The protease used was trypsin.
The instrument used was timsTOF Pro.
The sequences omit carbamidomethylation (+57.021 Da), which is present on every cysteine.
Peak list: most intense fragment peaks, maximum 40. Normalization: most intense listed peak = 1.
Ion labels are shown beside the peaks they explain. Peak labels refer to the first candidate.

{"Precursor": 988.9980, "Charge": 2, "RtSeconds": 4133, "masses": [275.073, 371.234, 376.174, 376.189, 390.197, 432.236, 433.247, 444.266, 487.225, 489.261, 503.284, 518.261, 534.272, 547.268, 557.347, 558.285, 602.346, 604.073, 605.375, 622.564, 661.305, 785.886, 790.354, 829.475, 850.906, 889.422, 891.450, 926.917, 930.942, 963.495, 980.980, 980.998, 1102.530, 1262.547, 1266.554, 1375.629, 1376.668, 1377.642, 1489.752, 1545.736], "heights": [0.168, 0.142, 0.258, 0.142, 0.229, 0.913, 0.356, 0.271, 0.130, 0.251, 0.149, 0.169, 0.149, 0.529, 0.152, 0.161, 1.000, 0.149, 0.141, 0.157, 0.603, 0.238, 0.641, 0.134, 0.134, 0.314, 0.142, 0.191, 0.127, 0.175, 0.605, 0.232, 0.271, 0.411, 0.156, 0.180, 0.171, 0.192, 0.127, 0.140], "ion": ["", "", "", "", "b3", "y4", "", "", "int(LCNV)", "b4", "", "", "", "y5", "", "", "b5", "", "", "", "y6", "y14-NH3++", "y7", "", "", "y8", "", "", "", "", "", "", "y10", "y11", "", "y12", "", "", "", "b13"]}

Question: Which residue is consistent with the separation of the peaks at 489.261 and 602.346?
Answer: For a gap of 113.085, the match is leucine or isoleucine (L/I), with residue mass 113.084.

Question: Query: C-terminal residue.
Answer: Lysine, K.

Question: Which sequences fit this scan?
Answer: LFEVLLCNVVENDPTSK
Estimated probability: 0.99

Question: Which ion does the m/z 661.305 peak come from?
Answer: m/z 661.305, ion y6, the last 6 residues (NDPTSK), charge 1+.

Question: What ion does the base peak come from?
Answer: m/z 602.346 corresponds to b5, i.e. the first 5 residues (LFEVL), charge 1+.

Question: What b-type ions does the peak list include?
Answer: b3, b4, b5 and b13.